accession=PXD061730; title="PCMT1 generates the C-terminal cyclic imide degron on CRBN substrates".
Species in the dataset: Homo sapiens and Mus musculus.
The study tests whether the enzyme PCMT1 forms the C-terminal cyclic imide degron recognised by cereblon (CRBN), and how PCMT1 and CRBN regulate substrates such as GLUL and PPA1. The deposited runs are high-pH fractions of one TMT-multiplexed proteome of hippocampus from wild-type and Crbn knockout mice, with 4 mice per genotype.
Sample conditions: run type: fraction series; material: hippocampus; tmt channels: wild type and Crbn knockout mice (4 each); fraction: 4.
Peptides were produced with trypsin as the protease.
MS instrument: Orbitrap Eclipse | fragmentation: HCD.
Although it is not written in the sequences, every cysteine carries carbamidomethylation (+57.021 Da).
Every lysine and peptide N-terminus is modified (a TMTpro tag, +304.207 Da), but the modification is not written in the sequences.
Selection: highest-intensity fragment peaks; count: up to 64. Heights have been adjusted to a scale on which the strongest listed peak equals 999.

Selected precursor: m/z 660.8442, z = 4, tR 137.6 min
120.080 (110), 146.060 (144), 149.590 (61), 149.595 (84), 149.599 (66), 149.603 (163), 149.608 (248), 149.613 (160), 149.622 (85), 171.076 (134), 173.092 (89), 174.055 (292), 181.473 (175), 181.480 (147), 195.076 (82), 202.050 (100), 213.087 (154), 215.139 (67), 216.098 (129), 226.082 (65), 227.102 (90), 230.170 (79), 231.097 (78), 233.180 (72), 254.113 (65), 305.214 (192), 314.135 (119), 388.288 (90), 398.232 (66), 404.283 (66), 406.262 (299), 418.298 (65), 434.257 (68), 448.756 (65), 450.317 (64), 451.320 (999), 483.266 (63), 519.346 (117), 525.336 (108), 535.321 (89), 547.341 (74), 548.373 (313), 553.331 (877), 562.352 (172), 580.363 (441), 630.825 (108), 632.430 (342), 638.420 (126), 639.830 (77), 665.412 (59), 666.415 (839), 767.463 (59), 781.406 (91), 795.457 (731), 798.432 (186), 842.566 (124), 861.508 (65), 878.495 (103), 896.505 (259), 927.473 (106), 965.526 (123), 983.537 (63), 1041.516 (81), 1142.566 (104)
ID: TFLETSTETALTNEW(diox)EK (90%)
Modifications: dioxidation on W15
Calculated mass: 2639.3463 Da
Error: +0.5 ppm
Explained intensity: 61%
Backbone bonds with an ion: 12 of 16
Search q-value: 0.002
Protein match: Band 4.1-like protein 3 (Epb41l3, Q9WV92)
Position in protein: 580-596
Protein's organism: Mus musculus
Peak labels: imm F (120.080) | internal TA (173.092) | internal ET-H2O (213.087) | internal LT (215.139) | internal TN (216.098) | internal ET (231.097) | whole tag (305.214) | b1 (406.262) | y1 (451.320) | a2 (525.336) | b2-H2O (535.321) | b2 (553.331) | y2-H2O (562.352) | y2 (580.363) | a3 (638.420) | b3 (666.415) | a4 (767.463) | y3-NH3 (781.406) | b4 (795.457) | y3 (798.432) | b5-H2O (878.495) | b5 (896.505) | y4 (927.473) | b6-H2O (965.526) | b6 (983.537) | y5 (1041.516) | y6 (1142.566)